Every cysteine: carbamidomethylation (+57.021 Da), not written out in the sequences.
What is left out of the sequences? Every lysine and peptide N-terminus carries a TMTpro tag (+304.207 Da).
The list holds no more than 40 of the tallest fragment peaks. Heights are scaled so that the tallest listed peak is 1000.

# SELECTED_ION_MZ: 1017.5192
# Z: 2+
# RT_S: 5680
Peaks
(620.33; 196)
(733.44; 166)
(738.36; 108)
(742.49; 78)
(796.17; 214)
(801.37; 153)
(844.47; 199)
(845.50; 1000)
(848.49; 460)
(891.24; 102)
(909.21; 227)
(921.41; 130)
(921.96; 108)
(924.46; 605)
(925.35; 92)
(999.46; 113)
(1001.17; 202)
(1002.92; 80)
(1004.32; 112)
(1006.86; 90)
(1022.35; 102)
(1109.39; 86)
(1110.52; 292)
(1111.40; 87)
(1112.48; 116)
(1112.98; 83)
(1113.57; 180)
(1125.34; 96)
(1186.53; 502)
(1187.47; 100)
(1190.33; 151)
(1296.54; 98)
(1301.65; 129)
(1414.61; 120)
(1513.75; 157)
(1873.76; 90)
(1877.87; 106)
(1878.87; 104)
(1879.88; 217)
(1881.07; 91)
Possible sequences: {"SEVIDFDGESSLLYR": 0.90}
Mods: only the fixed ones; Chemical formula: C84[13C]7H141N19[15N]2O31; Monoisotopic mass: 2033.0278 Da; Intensity explained: 42%; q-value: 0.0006
Ions assigned: {"620.33": "b3", "733.44": "b4", "738.36": "y6", "848.49": "b5", "924.46": "y8", "925.35": "y8 iso1", "1110.52": "b7", "1111.40": "b7 iso1", "1186.53": "y10", "1187.47": "y10 iso1", "1296.54": "b9", "1301.65": "y11", "1414.61": "y12", "1513.75": "y13"}

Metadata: Source species: Macaca mulatta. Recorded for this sample: run type: fraction series; material: seminal fluid; mixed conditions: pre-THC, moderate THC, heavy THC and post-discontinuation samples plus pooled reference. Protease: trypsin. Mass spectrometer: Orbitrap Fusion. Fragment tolerance: 0.5 m/z.